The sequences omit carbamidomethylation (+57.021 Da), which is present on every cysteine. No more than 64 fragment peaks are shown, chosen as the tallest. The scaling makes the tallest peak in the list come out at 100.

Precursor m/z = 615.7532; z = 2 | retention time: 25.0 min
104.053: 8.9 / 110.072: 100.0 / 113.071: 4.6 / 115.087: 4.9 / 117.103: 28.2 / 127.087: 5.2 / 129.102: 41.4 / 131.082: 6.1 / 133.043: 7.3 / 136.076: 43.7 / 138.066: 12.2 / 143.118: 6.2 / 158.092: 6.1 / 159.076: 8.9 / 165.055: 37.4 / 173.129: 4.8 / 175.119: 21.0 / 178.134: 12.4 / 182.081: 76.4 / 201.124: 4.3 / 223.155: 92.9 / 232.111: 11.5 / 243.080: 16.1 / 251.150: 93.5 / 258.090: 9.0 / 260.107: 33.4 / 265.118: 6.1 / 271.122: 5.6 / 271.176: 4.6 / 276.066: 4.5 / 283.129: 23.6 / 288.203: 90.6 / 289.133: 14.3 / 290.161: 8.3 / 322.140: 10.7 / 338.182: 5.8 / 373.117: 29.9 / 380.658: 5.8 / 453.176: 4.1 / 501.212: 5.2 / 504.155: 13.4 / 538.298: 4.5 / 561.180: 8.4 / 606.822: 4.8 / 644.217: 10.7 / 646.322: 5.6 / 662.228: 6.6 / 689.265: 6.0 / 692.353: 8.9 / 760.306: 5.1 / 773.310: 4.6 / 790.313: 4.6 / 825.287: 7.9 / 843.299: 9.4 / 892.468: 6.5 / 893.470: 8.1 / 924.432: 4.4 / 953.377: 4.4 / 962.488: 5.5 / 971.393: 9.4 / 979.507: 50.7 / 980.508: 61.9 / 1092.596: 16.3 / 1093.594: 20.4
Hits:
#1 VCKPCDMGTY 99%
Mods: only the fixed ones
Cleavages seen: 5 of 9
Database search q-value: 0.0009
Interpreted peaks: {"immonium M": 104.053, "immonium C(cam)": 133.043, "immonium Y": 136.076, "y1+": 182.081, "a2+": 232.111, "b2+": 260.107, "y2-H2O+": 265.118, "y2+": 283.129, "y3-H2O+": 322.140, "int. PCD": 373.117, "b6++": 380.658, "y4-H2O+": 453.176, "int. KPCD": 501.212, "int. PCDM": 504.155, "int. PCDMG": 561.180, "int. PCDMGT": 662.228, "b6+": 760.306, "y7-H2O+": 825.287, "y7+": 843.299, "y8-H2O+": 953.377, "y8+": 971.393}

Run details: Source organism: Chlamydomonas reinhardtii. Conditions of this sample: strain: 21gr (CC-1690, mt+); genotype: wild type; material: cilia. The protease used was trypsin. For these measurements the instrument was Q Exactive HF and fragmentation was done by HCD.